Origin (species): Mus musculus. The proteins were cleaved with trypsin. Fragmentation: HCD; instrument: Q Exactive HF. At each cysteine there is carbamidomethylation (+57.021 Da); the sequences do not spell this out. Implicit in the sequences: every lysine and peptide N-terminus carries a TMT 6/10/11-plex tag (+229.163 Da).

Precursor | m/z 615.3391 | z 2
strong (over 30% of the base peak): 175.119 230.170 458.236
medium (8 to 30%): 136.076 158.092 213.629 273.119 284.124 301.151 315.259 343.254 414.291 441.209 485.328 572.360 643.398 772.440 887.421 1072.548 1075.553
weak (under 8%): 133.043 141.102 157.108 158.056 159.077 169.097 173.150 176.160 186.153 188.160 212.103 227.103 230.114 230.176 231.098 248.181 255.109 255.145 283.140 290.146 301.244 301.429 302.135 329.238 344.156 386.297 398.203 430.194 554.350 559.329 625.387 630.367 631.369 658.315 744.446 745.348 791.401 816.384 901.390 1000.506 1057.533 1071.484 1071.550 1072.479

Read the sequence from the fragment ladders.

Taking the precursor at m/z 615.3391 with its charge of 2+, we get a neutral mass of 1228.664 Da.

y ions in order from the C-terminus, measured from water plus a proton (19.018):
y1 175.119: +156.101 = R
y2 290.146: +115.027 = D
y4 458.236: +168.090 = perhaps A + P (order unknown)
y6 658.315: +200.079 = perhaps A + E (order unknown)
y7 745.348: +87.033 = S
y8 816.384: +71.036 = A
y9 887.421: +71.037 = A
From the last y ion up to MH+: 342.25 = L/I with the terminal +229.16

b series read N-terminus first; origin at a proton (1.007):
b1 343.254: +342.247 = L/I with the terminal +229.16
b2 414.291: +71.037 = A
b3 485.328: +71.037 = A
b4 572.360: +87.032 = S
b5 643.398: +71.038 = A
b6 772.440: +129.042 = E

Combined: LAASAE[168.090 Da]DR. These steps give only the mass of each gap. L is written for L/I.

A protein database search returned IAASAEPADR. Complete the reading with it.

Gap 168.090 -> PA (168.090)
The peptide's calculated mass is 1228.661 Da.

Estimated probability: 0.99
Explained peaks: internal PA-CO 141.102 | y1-H2O 157.108 | y1-NH3 158.092 | internal AS 159.077 | internal PA 169.097 | y1 175.119 | internal AAS-H2O 212.103 | internal EP 227.103 | internal AAS 230.114 | cleaved tag 230.170 | y2-NH3 273.119 | internal PAD 284.124 | y2 290.146 | internal AASA 301.151 | a1 315.259 | b1 343.254 | y3-NH3 344.156 | a2 386.297 | b2 414.291 | y4-NH3 441.209 | y4 458.236 | b3 485.328 | b4-H2O 554.350 | b4 572.360 | b5-H2O 625.387 | b5 643.398 | y6 658.315 | a6 744.446 | y7 745.348 | b6 772.440 | y8 816.384 | y9 887.421